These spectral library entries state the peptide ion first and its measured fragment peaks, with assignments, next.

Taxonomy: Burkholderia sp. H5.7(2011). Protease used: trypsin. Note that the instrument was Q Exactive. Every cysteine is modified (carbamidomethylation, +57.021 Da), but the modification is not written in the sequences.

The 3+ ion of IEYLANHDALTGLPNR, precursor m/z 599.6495
1) 127.087 = 34
2) 129.102 = 19
3) 136.075 = 34 [imm. Y]
4) 143.118 = 26 [int(GL-CO)]
5) 155.119 = 5
6) 157.133 = 5
7) 159.076 = 6 [int(TG)]
8) 171.113 = 23 [int(GL)]
9) 175.089 = 30
10) 175.119 = 18 [y1]
11) 185.166 = 5
12) 197.129 = 7
13) 199.182 = 5
14) 200.141 = 13
15) 203.085 = 5
16) 215.139 = 100 [a2]
17) 243.134 = 78 [b2]
18) 249.159 = 22 [int(YL-CO)]
19) 252.109 = 6 [int(NH)]
20) 265.119 = 6
21) 277.154 = 7 [int(YL)]
22) 303.667 = 19
23) 369.188 = 17 [y3-NH3]
24) 386.214 = 69 [y3]
25) 406.200 = 17 [b3]
26) 438.172 = 7 [int(ANHD)]
27) 499.297 = 6 [y4]
28) 509.207 = 5
29) 521.239 = 5
30) 547.292 = 25 [y10++]
31) 551.257 = 6
32) 556.315 = 47 [y5]
33) 604.310 = 18 [y11++]
34) 622.298 = 15
35) 631.317 = 8 [y12-NH3++]
36) 639.827 = 12 [y12++]
37) 640.334 = 16 [y6-NH3]
38) 657.368 = 66 [y6]
39) 662.372 = 7
40) 668.304 = 17
41) 669.305 = 25
42) 687.849 = 5 [y13-NH3++]
43) 688.358 = 5
44) 696.370 = 20 [y13++]
45) 714.314 = 7
46) 760.391 = 5
47) 769.389 = 16 [y14-NH3++]
48) 770.450 = 19 [y7]
49) 777.903 = 52 [y14++]
50) 782.384 = 6
51) 785.353 = 8
52) 791.408 = 16
53) 833.908 = 8 [y15-NH3++]
54) 841.487 = 37 [y8]
55) 842.439 = 17
56) 842.920 = 7
57) 868.412 = 7
58) 869.408 = 8
59) 956.511 = 49 [y9]
60) 995.494 = 27
61) 1027.484 = 28 [b9]
62) 1093.571 = 8 [y10]
63) 1207.606 = 7 [y11]
64) 1278.657 = 12 [y12]
Estimated confidence: 99%

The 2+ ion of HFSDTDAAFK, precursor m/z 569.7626
1) 83.061 = 4
2) 84.081 = 20 [imm. K-NH3]
3) 86.097 = 10
4) 110.071 = 100 [imm. H]
5) 120.081 = 37 [imm. F]
6) 129.102 = 25 [y1-H2O]
7) 130.086 = 18 [y1-NH3]
8) 138.066 = 5
9) 143.118 = 5
10) 147.112 = 28 [y1]
11) 175.119 = 3
12) 201.124 = 25
13) 209.180 = 10
14) 212.118 = 3
15) 226.154 = 5
16) 229.118 = 24
17) 257.139 = 34 [a2]
18) 285.134 = 41 [b2]
19) 294.181 = 23 [y2]
20) 303.676 = 5
21) 343.195 = 20
22) 343.236 = 3
23) 365.217 = 5 [y3]
24) 436.254 = 14 [y4]
25) 455.766 = 4
26) 487.190 = 3 [b4]
27) 499.296 = 10
28) 652.318 = 4 [y6]
29) 703.271 = 5 [b6]
30) 774.299 = 11 [b7]
31) 811.467 = 19
32) 845.338 = 17 [b8]
33) 854.391 = 24 [y8]
34) 855.382 = 11
35) 910.533 = 4
36) 1001.462 = 17 [y9]
37) 1002.453 = 11
Estimated confidence: 99%